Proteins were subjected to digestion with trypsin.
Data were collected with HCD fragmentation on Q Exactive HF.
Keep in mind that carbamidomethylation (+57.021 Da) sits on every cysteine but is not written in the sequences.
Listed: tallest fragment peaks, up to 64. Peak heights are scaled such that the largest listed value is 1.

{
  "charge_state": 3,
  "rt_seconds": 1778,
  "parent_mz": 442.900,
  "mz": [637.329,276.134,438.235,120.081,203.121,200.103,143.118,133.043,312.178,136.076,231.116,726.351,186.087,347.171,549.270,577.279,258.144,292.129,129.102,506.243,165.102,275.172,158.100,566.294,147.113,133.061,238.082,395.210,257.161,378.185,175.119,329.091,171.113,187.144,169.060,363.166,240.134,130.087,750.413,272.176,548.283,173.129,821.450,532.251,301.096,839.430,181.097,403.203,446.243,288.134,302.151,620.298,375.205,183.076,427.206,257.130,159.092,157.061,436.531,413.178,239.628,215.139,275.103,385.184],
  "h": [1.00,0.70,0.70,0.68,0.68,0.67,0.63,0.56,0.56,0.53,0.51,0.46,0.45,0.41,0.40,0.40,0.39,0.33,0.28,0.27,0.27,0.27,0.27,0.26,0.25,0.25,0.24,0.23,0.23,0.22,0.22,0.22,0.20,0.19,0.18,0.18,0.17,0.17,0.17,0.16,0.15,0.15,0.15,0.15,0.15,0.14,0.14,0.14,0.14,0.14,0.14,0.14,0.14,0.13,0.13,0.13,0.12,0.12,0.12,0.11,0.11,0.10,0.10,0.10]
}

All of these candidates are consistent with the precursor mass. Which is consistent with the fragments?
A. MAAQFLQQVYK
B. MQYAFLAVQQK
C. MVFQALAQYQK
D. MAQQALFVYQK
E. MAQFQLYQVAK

C (MVFQALAQYQK).

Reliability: 99%
Annotation: 147.113 y1, 275.172 y2, 438.235 y3, 566.294 y4, 637.329 y5, 750.413 y6, 821.450 y7, 231.116 b2, 378.185 b3, 506.243 b4, 577.279 b5, 129.102 y1-18, 130.087 y1-17, 257.161 y2-18, 258.144 y2-17, 548.283 y4-18, 549.270 y4-17, 620.298 y5-17, 203.121 a2, 347.171 int FQA, 363.166 int AQY, 375.205 int VFQ, 446.243 int VFQA, 120.081 immonium F, 136.076 immonium Y